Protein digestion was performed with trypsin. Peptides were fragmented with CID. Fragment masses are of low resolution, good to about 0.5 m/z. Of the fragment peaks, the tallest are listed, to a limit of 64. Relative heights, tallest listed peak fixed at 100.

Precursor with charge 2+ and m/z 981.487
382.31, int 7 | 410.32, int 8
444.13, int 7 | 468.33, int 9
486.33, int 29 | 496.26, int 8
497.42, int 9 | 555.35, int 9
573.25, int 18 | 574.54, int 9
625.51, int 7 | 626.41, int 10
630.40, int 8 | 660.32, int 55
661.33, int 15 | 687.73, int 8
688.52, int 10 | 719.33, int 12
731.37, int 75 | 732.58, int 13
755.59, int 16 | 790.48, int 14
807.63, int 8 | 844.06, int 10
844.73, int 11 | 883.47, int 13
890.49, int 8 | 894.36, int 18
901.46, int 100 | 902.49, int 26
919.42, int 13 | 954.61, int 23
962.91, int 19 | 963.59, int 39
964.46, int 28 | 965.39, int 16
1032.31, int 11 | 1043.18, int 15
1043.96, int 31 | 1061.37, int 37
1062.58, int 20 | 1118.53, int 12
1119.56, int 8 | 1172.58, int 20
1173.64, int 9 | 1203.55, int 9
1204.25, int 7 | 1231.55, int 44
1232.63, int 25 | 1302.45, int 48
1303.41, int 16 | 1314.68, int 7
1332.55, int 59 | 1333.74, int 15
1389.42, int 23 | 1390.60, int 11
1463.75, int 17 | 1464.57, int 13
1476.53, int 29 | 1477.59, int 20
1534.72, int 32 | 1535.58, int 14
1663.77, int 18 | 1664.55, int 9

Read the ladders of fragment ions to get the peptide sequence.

The precursor at m/z 981.487, charge 2+, has a neutral mass of 1960.959 Da.

The y ions, taken from the C-terminus, build up from water plus a proton (19.018):
y 486.33: +467.31 = a stretch that the mass alone does not identify
y 573.25: +86.92 = S
y 660.32: +87.07 = S
y 731.37: +71.05 = A
y 901.46: +170.09 = a gap (could be A + V, or G + L/I, in either order)
y 1172.58: +271.12 = a gap (could be D + R, in either order)
y 1332.55: +159.97 = C(+57.02)
y 1463.75: +131.20 = M
y 1534.72: +70.97 = A
y 1663.77: +129.05 = E
Beyond the last y ion, up to the whole peptide (MH+): 298.20 = a stretch that the mass alone does not identify

b series, read from the N-terminus, starting from a proton (1.007):
b 630.40: +629.39 = a stretch that the mass alone does not identify
b 790.48: +160.08 = C(+57.02)
b 919.42: +128.94 = E
b 1061.37: +141.95 = maybe A + A
b 1118.53: +57.16 = G
b 1231.55: +113.02 = L/I
b 1302.45: +70.90 = A
b 1476.53: +174.08 = maybe S + S
Mass difference, last b ion to MH+ minus H2O: 467.43 = a stretch that the mass alone does not identify

Reading, N- to C-terminus: [298.20]EAMC(+57.02)E[141.95]GLASS[467.31] (unresolved stretches are given as masses). Any L could be I.

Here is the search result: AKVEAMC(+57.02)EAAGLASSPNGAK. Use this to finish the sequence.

AKV weighs 298.200, for the gap of 298.20.
AA weighs 142.074, for the gap of 141.95.
PNGAK weighs 467.249, for the gap of 467.31.
Calculated mass 1960.935 Da; observed 1960.959 Da.

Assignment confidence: 90%
Peak assignments: b_4-H2O (410.32) | y_5-H2O (468.33) | y_5 (486.33) | y_6-H2O (555.35) | y_6 (573.25) | b_6 (630.40) | y_7 (660.32) | y_7 M+1 (661.33) | y_8 (731.37) | b_7 (790.48) | y_10-H2O (883.47) | y_10 (901.46) | y_10 M+1 (902.49) | b_8 (919.42) | b_10 (1061.37) | b_11 (1118.53) | b_11 M+1 (1119.56) | y_13 (1172.58) | y_13 M+1 (1173.64) | a_12 (1203.55) | b_12 (1231.55) | b_12 M+1 (1232.63) | b_13 (1302.45) | b_13 M+1 (1303.41) | y_14-H2O (1314.68) | y_14 (1332.55) | y_14 M+1 (1333.74) | y_15 (1463.75) | y_15 M+1 (1464.57) | b_15 (1476.53) | b_15 M+1 (1477.59) | y_16 (1534.72) | y_16 M+1 (1535.58) | y_17 (1663.77)